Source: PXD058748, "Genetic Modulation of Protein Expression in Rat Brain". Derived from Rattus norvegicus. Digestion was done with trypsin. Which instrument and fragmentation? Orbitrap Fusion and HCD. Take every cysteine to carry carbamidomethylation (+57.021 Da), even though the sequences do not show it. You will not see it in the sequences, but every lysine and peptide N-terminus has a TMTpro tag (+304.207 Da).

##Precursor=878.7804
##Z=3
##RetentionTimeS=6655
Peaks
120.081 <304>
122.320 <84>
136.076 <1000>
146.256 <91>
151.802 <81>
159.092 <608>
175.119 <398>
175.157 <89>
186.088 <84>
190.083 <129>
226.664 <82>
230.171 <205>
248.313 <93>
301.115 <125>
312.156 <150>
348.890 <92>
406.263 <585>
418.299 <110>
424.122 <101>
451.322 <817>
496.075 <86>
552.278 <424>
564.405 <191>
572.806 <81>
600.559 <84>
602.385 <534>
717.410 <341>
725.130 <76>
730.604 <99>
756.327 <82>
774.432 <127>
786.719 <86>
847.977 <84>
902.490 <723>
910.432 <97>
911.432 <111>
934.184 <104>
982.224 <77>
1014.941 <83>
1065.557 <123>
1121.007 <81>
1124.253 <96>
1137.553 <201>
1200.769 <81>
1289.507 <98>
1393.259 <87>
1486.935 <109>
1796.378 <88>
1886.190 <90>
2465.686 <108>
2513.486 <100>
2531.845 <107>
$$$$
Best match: TPVDGQYVWFNIGSVDTFER
Probability correct: 99%
Chemical formula: C115[13C]7H177N27[15N]2O36
Calculated monoisotopic mass: 2633.3087 Da
Precursor error: +4.1 ppm
Intensity explained: 59%
Bonds covered: 10 of 19
From protein: AFG3 like matrix AAA peptidase subunit 2 (Afg3l2, F1LN92)
Residues: 204-223
Species: Rattus norvegicus
Measured neutral mass: 2633.319 Da
Interpreted peaks: imm(Y) = 136.076; b6 = 902.490; imm(W) = 159.092; b1 = 406.263; b3 = 602.385; y4 = 552.278; y1 = 175.119; b4 = 717.410; imm(F) = 120.081; y10 = 1137.553; internal PVD = 312.156; b5 = 774.432; internal DGQ = 301.115; b7 = 1065.557; y8 13C = 911.432; y8 = 910.432; internal GQ = 186.088